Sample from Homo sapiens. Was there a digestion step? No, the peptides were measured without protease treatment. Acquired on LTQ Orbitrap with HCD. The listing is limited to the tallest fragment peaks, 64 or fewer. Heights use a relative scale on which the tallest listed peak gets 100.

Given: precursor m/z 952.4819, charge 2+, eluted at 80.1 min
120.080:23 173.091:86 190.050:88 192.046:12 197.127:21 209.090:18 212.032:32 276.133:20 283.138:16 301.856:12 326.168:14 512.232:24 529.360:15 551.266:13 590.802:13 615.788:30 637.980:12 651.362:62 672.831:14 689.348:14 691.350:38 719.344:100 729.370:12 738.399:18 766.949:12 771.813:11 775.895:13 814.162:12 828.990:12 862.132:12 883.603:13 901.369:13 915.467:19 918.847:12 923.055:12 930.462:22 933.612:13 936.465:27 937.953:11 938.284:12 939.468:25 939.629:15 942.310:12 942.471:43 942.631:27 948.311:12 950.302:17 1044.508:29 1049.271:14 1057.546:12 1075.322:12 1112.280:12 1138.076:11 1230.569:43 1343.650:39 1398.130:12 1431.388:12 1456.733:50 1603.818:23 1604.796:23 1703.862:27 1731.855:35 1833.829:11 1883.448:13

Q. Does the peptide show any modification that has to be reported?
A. No reportable modification.

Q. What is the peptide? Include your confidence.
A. GNRDYIPVEGELLFQPG - 0.99

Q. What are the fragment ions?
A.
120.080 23 imm(F)
173.091 86 y2
190.050 88 unassigned
192.046 12 unassigned
197.127 21 unassigned
209.090 18 unassigned
212.032 32 unassigned
276.133 20 unassigned
283.138 16 y3-H2O
301.856 12 unassigned
326.168 14 internal PVE
512.232 24 internal PVEGE
529.360 15 unassigned
551.266 13 b10 2+
590.802 13 unassigned
615.788 30 b11 2+
637.980 12 unassigned
651.362 62 unassigned
672.831 14 unassigned
689.348 14 unassigned
691.350 38 a6
719.344 100 b6
729.370 12 unassigned
738.399 18 unassigned
766.949 12 unassigned
771.813 11 unassigned
775.895 13 unassigned
814.162 12 unassigned
828.990 12 unassigned
862.132 12 unassigned
883.603 13 unassigned
901.369 13 unassigned
915.467 19 b8
918.847 12 unassigned
923.055 12 unassigned
930.462 22 unassigned
933.612 13 unassigned
936.465 27 unassigned
937.953 11 unassigned
938.284 12 unassigned
939.468 25 unassigned
939.629 15 unassigned
942.310 12 unassigned
942.471 43 unassigned
942.631 27 unassigned
948.311 12 unassigned
950.302 17 unassigned
1044.508 29 b9
1049.271 14 unassigned
1057.546 12 unassigned
1075.322 12 unassigned
1112.280 12 unassigned
1138.076 11 unassigned
1230.569 43 b11
1343.650 39 b12
1398.130 12 unassigned
1431.388 12 unassigned
1456.733 50 b13
1603.818 23 unassigned
1604.796 23 unassigned
1703.862 27 a15
1731.855 35 b15
1833.829 11 unassigned
1883.448 13 unassigned

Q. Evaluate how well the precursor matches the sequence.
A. The deviation from the calculated m/z of 952.4811 is +0.9 ppm.

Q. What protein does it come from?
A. Integrin beta-4 (ITGB4, P16144), residues 1035 to 1051.

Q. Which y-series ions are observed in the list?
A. y2.